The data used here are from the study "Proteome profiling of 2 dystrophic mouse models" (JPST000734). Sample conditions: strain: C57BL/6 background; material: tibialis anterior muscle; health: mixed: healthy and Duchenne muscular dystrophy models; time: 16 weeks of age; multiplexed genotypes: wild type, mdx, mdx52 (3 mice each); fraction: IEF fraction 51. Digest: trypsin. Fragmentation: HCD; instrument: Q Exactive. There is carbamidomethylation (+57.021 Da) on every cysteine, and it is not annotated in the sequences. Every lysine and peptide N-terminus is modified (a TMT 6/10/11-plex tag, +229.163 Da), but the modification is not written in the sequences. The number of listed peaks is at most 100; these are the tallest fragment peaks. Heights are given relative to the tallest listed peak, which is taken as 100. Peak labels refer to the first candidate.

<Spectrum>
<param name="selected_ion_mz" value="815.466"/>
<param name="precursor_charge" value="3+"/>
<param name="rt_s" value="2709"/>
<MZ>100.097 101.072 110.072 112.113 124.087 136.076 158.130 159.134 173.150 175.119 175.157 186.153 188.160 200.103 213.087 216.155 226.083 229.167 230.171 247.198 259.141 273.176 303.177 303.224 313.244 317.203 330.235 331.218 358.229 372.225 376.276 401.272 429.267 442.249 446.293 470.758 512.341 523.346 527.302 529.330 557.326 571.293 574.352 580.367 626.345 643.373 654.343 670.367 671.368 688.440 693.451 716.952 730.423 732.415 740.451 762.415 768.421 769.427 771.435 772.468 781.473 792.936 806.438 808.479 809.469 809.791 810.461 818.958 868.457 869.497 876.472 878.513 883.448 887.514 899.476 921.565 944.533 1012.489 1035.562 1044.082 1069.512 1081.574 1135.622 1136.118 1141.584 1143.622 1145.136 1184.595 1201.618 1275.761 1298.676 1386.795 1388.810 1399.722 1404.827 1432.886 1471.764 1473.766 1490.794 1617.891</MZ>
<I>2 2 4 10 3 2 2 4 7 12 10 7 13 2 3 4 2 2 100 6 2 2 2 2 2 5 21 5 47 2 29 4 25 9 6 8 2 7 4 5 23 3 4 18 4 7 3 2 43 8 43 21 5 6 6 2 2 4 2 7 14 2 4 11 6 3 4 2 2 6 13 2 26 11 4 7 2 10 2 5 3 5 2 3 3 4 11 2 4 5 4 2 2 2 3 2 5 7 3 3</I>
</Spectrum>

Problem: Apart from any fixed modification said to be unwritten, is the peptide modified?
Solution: The answer is no.

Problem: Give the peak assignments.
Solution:
  376.276 y1+
  523.346 y2+
  580.367 y3+
  693.451 y4+
  808.479 y5+
  921.565 y6+
  688.440 y8++
  1432.886 y9+
  716.952 y9++
  781.473 y10++
  887.514 y12++
  944.533 y13++
  1044.082 y15++
  358.229 b1+
  429.267 b2+
  557.326 b3+
  671.368 b4+
  768.421 b5+
  883.448 b6+
  1012.489 b7+
  1069.512 b8+
  762.415 b10++
  818.958 b11++
  876.472 b12++
  772.468 y10-H2O++
  878.513 y12-H2O++
  1035.562 y15-NH3++
  654.343 b4-NH3+
  330.235 a1+
  401.272 a2+
  529.330 a3+
  643.373 a4+
  809.469 prec-H2O+++
  809.791 prec-NH3+++
  200.103 internal AQ
  213.087 internal PD
  512.341 internal GPK
  101.072 imm. Q
  230.171 intact tag

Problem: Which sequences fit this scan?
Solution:
1) QAQNPDEGPKLDLGFK (confident)

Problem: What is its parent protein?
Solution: Adaptin ear-binding coat-associated protein 2 (Necap2, Q9D1J1), residues 138 to 153.

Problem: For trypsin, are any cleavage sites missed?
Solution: 1 left uncut: after K10.